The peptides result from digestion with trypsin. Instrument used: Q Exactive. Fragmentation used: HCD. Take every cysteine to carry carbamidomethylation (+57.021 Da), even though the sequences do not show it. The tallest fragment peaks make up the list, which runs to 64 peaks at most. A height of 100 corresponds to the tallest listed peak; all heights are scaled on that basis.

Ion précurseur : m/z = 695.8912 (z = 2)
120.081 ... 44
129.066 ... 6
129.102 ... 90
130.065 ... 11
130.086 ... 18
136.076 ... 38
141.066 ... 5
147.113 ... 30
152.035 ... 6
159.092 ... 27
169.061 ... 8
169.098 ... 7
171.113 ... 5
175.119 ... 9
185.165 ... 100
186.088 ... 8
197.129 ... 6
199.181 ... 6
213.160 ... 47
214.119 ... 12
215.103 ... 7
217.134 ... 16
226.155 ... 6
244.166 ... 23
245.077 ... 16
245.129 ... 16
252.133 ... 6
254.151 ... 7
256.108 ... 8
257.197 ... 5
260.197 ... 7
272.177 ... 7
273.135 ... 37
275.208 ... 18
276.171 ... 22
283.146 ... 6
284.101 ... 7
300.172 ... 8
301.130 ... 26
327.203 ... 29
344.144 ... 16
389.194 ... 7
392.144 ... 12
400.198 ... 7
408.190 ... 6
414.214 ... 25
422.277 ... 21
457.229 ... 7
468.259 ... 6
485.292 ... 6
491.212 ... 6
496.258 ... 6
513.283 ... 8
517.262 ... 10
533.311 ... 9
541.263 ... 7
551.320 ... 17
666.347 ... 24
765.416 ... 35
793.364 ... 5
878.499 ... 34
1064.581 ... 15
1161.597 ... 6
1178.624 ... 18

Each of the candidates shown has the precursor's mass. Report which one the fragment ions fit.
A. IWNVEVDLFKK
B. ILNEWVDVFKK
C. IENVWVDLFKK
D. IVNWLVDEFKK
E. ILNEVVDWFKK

D (IVNWLVDEFKK).

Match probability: 0.99
Fragment assignments: immonium F (120.081) | y_1-H2O (129.102) | y_1-NH3 (130.086) | y_1 (147.113) | immonium W (159.092) | a_2 (185.165) | b_2 (213.160) | internal-VN (214.119) | internal-VD (215.103) | internal-DE (245.077) | y_2-H2O (257.197) | internal-WL-CO (272.177) | internal-NW-CO (273.135) | y_2 (275.208) | internal-FK (276.171) | internal-WL (300.172) | internal-NW (301.130) | b_3 (327.203) | internal-VDE (344.144) | internal-DEF (392.144) | internal-VNW (400.198) | internal-NWL (414.214) | y_3 (422.277) | internal-LVDE (457.229) | internal-VDEF (491.212) | b_4-NH3 (496.258) | b_4 (513.283) | y_4-H2O (533.311) | y_4 (551.320) | y_5 (666.347) | y_6 (765.416) | y_7 (878.499) | y_8 (1064.581) | y_9-NH3 (1161.597) | y_9 (1178.624)